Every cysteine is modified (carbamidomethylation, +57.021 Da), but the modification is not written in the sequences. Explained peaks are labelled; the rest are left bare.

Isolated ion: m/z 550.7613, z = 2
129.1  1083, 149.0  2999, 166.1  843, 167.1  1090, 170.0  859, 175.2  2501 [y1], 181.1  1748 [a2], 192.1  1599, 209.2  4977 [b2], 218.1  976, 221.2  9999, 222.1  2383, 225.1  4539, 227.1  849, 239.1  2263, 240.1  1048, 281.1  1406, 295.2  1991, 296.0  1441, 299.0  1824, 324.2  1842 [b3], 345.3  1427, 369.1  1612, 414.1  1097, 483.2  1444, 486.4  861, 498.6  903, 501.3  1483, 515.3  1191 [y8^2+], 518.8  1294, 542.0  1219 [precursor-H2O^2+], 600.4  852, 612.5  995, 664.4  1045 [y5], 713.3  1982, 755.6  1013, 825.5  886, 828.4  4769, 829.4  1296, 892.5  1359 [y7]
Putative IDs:
- AHDLVNEM[Oxidation]R: 0.99
Elemental formula: C44H73N15O16S | Calculated monoisotopic mass: 1099.5080 Da | Error: +0.0 ppm | Matched intensity: 21% | From protein: Aminotransferase class III (MSMEI_0766, I7G2D5) | Location: 388-396 | Organism: Mycolicibacterium smegmatis | Observed mass: 1099.508 Da | Order not fixed by the main ion series: V5-M8

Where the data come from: The specimen is from Mycolicibacterium smegmatis. Conditions of this sample: material: whole cells; medium: Middlebrook 7H9; time: mid-exponential phase (OD600 0.8); genotype: wild type. The proteins were cleaved with trypsin. Measurements were performed with Orbitrap Fusion as the instrument. The fragment scans are low resolution (about ±0.5 m/z).